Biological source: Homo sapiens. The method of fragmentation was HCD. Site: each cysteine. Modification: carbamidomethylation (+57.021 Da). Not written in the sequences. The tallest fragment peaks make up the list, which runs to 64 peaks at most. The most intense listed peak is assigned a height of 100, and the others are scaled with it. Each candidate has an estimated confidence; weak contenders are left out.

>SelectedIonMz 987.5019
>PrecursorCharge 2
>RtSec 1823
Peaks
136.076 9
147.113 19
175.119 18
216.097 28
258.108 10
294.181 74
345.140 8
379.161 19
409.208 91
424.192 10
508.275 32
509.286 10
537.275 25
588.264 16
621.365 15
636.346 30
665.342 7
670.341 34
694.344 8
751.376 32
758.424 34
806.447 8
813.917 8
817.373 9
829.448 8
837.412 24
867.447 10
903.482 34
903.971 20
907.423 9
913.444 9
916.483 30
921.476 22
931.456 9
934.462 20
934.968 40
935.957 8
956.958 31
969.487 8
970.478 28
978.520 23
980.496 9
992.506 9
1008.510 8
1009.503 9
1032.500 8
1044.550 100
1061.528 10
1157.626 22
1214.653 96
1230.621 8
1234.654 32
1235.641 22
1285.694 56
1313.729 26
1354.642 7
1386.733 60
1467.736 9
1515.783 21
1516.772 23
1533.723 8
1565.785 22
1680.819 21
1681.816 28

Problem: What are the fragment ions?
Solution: y10+ 1044.55, y12+ 1214.65, y3+ 409.21, y2+ 294.18, y14+ 1386.73, y13+ 1285.69, y6+ 758.42, y4+ 508.28, y8+ 916.48, int SQ 216.10, b18+ isotope 1681.82, y11+ 1157.63, b17+ 1565.79, y15+ 1515.78, b18+ 1680.82, y1+ 147.11, b6+ 588.26, y5+ 621.37, int QE 258.11, b9+ 817.37, y7+ 829.45, y16-NH3++ 813.92, int SQE 345.14

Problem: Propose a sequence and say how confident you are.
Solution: GVSSQETAGIGASAHLVN(+0.98)FK (confidence 99%)

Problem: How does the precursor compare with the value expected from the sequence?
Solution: The calculated m/z comes out at 987.5000, for an error of +1.9 ppm.

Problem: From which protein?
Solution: Nicotinamide phosphoribosyltransferase (NAMPT, P43490), residues 197 to 216.

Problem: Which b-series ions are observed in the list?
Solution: b6, b9, b17 and b18.

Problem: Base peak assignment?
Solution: m/z 1044.550 is labelled y10+, which refers to the last 10 residues (GASAHLVNFK), charge 1+.